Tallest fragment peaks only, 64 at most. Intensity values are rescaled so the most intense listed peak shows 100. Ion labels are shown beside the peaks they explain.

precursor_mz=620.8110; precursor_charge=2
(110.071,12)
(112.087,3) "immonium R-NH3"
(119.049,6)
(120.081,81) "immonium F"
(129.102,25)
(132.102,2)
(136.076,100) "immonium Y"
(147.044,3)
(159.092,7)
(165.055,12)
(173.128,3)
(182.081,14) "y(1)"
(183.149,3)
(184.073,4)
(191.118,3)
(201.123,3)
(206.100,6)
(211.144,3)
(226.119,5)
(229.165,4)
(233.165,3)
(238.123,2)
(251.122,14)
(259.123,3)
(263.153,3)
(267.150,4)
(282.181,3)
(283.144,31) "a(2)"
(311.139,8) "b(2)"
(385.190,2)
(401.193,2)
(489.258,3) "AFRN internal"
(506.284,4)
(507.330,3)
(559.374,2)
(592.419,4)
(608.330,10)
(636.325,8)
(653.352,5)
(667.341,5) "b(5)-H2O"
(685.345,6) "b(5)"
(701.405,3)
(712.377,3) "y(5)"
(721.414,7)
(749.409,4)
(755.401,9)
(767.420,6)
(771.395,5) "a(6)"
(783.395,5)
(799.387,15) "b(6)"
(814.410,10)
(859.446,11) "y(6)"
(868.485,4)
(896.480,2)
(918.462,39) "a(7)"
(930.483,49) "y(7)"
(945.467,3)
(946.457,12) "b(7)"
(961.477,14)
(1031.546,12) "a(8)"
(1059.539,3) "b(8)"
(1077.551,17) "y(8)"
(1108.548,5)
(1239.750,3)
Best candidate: YFAFRNFLY
Estimated confidence: confident, 99%
Molecular formula: C64H81N13O13
Intensity explained: 63%
Bonds covered: 8 of 8
Observed mass: 1239.607 Da

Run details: Species of origin: Homo sapiens. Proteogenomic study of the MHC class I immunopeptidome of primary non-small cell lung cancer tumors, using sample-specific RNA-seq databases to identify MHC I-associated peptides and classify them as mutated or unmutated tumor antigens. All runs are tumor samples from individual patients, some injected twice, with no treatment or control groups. Conditions of this sample: material: lung tumor tissue; clinical group: non-small cell lung carcinoma; extract: MHC class I immunoprecipitation (W6/32), eluted peptides. The spectra come from peptides that were not subjected to protease digestion. Source instrument: orbitrap.